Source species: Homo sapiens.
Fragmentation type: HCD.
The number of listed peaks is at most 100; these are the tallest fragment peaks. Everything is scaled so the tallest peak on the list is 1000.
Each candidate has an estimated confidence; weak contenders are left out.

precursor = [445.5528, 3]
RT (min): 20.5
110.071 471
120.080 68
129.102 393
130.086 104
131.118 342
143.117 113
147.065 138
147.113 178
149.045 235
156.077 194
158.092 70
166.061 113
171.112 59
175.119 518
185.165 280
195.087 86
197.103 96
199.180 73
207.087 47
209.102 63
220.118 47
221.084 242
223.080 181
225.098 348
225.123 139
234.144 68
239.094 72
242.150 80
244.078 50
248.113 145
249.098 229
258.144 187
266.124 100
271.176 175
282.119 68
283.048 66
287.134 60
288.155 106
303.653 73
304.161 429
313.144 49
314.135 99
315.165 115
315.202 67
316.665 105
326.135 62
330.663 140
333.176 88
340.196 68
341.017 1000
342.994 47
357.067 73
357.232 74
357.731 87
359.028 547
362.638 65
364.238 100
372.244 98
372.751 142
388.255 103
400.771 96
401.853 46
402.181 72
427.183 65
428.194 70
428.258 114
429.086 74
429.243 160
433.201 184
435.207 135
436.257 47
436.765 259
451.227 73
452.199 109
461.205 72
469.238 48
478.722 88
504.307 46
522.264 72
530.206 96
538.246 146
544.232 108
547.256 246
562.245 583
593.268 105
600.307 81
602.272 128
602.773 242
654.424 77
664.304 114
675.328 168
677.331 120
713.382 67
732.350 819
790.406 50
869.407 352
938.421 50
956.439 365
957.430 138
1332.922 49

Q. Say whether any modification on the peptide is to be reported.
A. No, none to report.

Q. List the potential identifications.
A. LQHSHGIEEER, 99%

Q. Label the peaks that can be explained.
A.
110.071: imm H
158.092: y1-NH3
175.119: y1
225.123: b2-NH3
242.150: b2
282.119: int SHG
287.134: y2-NH3
304.161: y2
330.663: b6++
433.201: y3
435.207: y7++
478.722: y8++
538.246: y9-H2O++
544.232: y4-H2O
547.256: y9++
562.245: y4
602.272: y10-H2O++
602.773: y10-NH3++
675.328: y5
732.350: y6
869.407: y7
938.421: y8-H2O
956.439: y8